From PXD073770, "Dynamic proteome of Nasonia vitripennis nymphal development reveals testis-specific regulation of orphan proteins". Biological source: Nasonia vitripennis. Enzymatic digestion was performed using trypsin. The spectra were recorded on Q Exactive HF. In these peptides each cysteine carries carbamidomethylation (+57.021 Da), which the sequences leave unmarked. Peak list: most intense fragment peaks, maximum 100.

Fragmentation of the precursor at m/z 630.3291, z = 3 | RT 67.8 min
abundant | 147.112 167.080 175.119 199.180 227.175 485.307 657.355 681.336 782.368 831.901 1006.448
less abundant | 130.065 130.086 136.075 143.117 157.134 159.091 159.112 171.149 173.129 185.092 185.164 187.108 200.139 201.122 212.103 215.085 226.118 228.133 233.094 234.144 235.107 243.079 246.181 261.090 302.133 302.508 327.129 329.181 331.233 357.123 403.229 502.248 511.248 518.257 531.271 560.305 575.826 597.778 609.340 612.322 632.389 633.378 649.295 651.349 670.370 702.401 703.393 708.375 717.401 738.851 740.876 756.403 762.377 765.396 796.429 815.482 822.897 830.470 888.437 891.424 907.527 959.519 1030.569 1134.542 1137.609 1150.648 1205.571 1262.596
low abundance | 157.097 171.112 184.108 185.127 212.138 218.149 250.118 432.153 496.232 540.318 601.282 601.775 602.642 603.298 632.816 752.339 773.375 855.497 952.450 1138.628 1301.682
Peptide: LLVSDVGAKDELMDIDR (confident)
Mods: none
Elemental formula: C80H137N21O29S
Intensity explained: 41%
Backbone bonds with an ion: 15 of 16
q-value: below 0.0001
Precursor neutral mass: 1887.965 Da
Fragment matches:
| m/z | ion |
|---|---|
| 175.119 | y1 |
| 199.180 | a2 |
| 227.175 | b2 |
| 228.133 | internal-VGA |
| 302.133 | internal-VSD |
| 403.229 | y3 |
| 518.257 | y4 |
| 603.298 | y10++ |
| 612.322 | b12-NH3++ |
| 649.295 | y5 |
| 681.336 | y12++ |
| 738.851 | y13++ |
| 762.377 | y6 |
| 782.368 | y14++ |
| 822.897 | y15-H2O++ |
| 831.901 | y15++ |
| 888.437 | y16++ |
| 891.424 | y7 |
| 1006.448 | y8 |
| 1134.542 | y9 |
| 1205.571 | y10 |
| 1262.596 | y11 |